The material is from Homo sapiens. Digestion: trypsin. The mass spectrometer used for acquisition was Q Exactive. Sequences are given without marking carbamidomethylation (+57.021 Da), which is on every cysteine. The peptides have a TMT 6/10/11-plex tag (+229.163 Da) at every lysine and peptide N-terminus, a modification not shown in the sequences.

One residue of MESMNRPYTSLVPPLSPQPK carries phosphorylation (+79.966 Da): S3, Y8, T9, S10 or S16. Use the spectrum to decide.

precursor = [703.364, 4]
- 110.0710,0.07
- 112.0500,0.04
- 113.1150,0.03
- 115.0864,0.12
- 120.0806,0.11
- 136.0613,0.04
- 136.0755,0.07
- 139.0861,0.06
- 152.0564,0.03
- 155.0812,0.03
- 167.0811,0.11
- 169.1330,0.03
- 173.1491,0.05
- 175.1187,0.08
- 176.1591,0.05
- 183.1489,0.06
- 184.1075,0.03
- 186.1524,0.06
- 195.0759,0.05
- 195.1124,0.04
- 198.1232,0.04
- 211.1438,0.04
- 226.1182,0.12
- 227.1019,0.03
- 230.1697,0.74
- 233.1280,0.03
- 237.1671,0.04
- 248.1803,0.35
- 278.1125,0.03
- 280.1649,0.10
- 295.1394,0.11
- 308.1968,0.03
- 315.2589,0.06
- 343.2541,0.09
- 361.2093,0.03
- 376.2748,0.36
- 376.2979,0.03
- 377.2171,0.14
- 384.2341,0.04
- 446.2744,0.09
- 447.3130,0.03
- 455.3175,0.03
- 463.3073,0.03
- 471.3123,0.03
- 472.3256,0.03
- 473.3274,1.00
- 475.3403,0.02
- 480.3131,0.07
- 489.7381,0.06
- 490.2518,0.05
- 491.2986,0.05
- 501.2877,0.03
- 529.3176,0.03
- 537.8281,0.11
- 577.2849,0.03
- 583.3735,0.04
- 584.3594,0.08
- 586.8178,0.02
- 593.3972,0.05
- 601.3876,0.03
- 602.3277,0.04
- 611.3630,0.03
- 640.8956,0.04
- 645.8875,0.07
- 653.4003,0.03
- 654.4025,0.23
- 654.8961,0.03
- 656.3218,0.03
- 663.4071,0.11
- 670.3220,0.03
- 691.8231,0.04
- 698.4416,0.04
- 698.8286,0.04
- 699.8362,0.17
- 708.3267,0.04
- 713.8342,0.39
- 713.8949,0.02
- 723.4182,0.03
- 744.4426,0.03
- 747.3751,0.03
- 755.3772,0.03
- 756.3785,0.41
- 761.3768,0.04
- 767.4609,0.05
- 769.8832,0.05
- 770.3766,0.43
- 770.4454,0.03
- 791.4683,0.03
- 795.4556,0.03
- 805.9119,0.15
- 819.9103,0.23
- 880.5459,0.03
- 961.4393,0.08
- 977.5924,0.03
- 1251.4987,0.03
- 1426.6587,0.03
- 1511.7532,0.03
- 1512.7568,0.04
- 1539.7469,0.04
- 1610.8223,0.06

site: S16 | peptide: MESMNRPYTSLVPPLS[Phospho]PQPK. For b10++ at 713.8342, b11++ at 770.3766 and b12++ at 819.9103, S16 gives a match and placement on S10 gives none. Supporting ion data: b10++ at 713.8342, b11++ at 770.3766 and b12++ at 819.9103. Fit: S16, not T9. Supporting ion data: b10++ at 713.8342, b11++ at 770.3766 and b12++ at 819.9103. Fit: S16, not Y8.

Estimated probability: 0.99
Matched peaks:
| m/z | ion |
|---|---|
| 136.0755 | imm Y |
| 230.1697 | whole tag |
| 237.1671 | y2++ |
| 308.1968 | internal-PPL |
| 361.2093 | b1 |
| 376.2748 | y1 |
| 384.2341 | y5-H3PO4++ |
| 455.3175 | y2-H2O |
| 473.3274 | y2 |
| 489.7381 | b6++ |
| 490.2518 | b2 |
| 537.8281 | y8-H3PO4++ |
| 577.2849 | b3 |
| 583.3735 | y3-H2O |
| 584.3594 | y3-NH3 |
| 586.8178 | y8++ |
| 601.3876 | y3 |
| 670.3220 | b9++ |
| 698.4416 | y4 |
| 708.3267 | b4 |
| 713.8342 | b10++ |
| 761.3768 | b11-H2O++ |
| 767.4609 | y5-H3PO4 |
| 770.3766 | b11++ |
| 819.9103 | b12++ |
| 880.5459 | y6-H3PO4 |
| 961.4393 | b6-NH3 |
| 977.5924 | y7-H3PO4 |
| 1426.6587 | b10 |
| 1511.7532 | a11 |
| 1512.7568 | a11 M+1 |
| 1539.7469 | b11 |